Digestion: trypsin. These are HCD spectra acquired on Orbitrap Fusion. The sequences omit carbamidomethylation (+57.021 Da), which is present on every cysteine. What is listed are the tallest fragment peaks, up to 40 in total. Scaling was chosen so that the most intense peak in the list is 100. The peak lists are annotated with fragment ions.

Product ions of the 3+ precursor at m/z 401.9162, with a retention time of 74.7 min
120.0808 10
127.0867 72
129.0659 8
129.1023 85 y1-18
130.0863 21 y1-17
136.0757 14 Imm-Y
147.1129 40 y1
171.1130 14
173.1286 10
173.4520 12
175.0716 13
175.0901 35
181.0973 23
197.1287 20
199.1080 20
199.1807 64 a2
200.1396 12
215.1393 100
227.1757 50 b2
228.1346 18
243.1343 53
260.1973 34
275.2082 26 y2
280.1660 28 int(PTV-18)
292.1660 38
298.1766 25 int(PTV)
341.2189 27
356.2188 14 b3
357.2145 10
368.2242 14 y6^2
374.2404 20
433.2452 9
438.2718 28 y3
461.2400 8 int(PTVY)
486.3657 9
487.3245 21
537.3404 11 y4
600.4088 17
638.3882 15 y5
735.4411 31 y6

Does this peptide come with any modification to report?
No, none.

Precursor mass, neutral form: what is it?
By the relation M = (m/z − 1.00728) × 3, M is 1202.727 Da.

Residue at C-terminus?
Residue: lysine (K).

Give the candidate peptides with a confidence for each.
ILEIPTVYKK
Reliability: secure, 99%